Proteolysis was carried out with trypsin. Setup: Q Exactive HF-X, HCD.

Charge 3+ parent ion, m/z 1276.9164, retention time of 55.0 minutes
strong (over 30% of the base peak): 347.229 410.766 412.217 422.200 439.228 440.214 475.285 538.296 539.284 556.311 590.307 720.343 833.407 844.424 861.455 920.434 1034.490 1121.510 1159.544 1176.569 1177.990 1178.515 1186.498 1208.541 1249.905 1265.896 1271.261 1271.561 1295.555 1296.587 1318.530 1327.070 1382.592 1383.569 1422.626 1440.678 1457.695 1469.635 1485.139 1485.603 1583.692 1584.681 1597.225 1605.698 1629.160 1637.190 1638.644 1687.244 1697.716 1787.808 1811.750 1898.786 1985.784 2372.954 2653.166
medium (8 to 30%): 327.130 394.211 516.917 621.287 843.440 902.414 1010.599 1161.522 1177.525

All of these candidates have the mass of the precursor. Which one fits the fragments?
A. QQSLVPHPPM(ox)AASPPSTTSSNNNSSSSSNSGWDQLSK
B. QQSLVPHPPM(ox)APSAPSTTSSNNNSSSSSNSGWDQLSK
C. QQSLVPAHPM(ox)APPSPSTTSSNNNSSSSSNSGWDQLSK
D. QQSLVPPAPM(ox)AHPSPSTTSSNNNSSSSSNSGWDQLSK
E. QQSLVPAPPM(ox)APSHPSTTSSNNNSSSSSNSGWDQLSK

The peptide is QQSLVPAHPM(ox)APPSPSTTSSNNNSSSSSNSGWDQLSK (C). b and y ions matched: 18 for A, 18 for B, 22 for C, 18 for D and 18 for E.

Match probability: 99%
Matched peaks: b(3)-NH3 at 327.130 | y(3) at 347.229 | b(4)-H2O at 439.228 | b(4)-NH3 at 440.214 | y(4) at 475.285 | b(5)-H2O at 538.296 | b(5)-NH3 at 539.284 | b(5) at 556.311 | y(5) at 590.307 | b(14)-H2O++ at 720.343 | y(7) at 833.407 | b(8)-H2O at 843.440 | b(8)-NH3 at 844.424 | b(8) at 861.455 | y(8)-H2O at 902.414 | y(8) at 920.434 | y(9) at 1034.490 | y(10) at 1121.510 | b(11)-NH3 at 1159.544 | b(11) at 1176.569 | y(23)-H2O++ at 1177.525 | y(23)-NH3++ at 1177.990 | y(23)++ at 1186.498 | y(11) at 1208.541 | prec-NH3+++ at 1271.261 | y(12) at 1295.555 | y(26)++ at 1327.070 | y(13) at 1382.592 | b(14)-NH3 at 1440.678 | b(14) at 1457.695 | y(14) at 1469.635 | y(15) at 1583.692 | y(32)++ at 1637.190 | y(16) at 1697.716 | y(17) at 1811.750 | y(18) at 1898.786 | y(19) at 1985.784 | y(26) at 2653.166